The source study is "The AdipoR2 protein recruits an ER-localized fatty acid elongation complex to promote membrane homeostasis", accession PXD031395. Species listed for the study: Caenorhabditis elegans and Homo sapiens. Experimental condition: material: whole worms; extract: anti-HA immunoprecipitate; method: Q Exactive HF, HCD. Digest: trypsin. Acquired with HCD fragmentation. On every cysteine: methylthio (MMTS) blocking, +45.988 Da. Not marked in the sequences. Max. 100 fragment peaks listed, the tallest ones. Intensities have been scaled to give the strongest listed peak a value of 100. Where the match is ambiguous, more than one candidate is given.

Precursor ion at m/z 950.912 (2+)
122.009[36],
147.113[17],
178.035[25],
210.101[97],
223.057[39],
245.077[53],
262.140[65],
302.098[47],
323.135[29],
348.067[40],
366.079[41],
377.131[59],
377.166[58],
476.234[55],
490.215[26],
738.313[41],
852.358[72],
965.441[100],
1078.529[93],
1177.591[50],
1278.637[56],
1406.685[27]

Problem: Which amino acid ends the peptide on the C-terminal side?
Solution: The residue is lysine (K).

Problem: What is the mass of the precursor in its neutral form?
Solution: Multiplying (m/z − 1.00728) by 2 gives a neutral mass of 1899.809 Da.

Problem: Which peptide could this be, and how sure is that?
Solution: CTDEGATVILNCIVDDK - almost certain, 99%

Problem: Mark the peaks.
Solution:
a1 122.009
y1 147.113
a2 223.057
int DE 245.077
y2 262.140
int DEG 302.098
b3-H2O 348.067
b3 366.079
int LNC 377.131
y3 377.166
y4 476.234
int ILNC 490.215
y6 738.313
y7 852.358
y8 965.441
y9 1078.529
y10 1177.591
y11 1278.637
y13 1406.685

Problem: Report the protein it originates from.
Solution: Abnormal cell migration protein 18-like fibronectin type I domain-containing protein (CELE_T10G3.3, P92020, Caenorhabditis elegans), residues 247 to 263.

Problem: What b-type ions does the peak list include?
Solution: b3.

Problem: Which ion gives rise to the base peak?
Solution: The peak at m/z 965.441 comes from y8, that is, the last 8 residues (LNCIVDDK), charge 1+.

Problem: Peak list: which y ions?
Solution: y1, y2, y3, y4, y6, y7, y8, y9, y10, y11 and y13.